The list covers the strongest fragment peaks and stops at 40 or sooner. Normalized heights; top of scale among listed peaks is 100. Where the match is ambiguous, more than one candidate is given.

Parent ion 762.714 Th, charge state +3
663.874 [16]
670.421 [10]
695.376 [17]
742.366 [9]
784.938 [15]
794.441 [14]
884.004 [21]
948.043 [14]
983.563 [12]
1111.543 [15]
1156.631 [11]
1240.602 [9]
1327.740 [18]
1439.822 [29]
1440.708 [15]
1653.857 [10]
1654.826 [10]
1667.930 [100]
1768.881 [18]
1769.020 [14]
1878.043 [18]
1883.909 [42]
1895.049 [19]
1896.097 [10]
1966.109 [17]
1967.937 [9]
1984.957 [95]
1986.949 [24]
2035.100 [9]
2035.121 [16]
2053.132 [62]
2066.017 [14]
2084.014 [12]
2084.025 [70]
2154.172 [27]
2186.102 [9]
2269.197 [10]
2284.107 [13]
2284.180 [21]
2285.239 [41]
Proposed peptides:
#1 TTVTDNTLSLQ[Deamidated]GMEVSMTTKK (near certain, 98%)
Mods: deamidation on Q11
Monoisotopic mass: 2285.1131 Da
Annotated peaks: 695.38 y6; 794.44 y7 +V; 1111.54 y10 +GME; 1240.60 y11 +Q[Deamidated]; 1440.71 y13 +SL; 1654.83 y15 +TL; 1768.88 y16 +N; 1883.91 y17 +D; 1984.96 y18 +T; 2084.03 y19 +V; 1967.94 y18-NH3; 2066.02 y19-H2O

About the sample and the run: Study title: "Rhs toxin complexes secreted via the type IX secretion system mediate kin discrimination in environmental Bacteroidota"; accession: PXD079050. organism=Chryseobacterium nematophagum. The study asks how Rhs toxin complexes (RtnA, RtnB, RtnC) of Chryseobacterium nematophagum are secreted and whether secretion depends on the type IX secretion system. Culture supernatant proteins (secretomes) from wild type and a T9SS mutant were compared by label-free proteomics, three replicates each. Conditions of this sample: material: culture supernatant (secreted proteins); genotype: wild type; time: overnight culture; extract: TCA precipitation. The proteins had been digested by trypsin. The instrument in this experiment was timsTOF HT.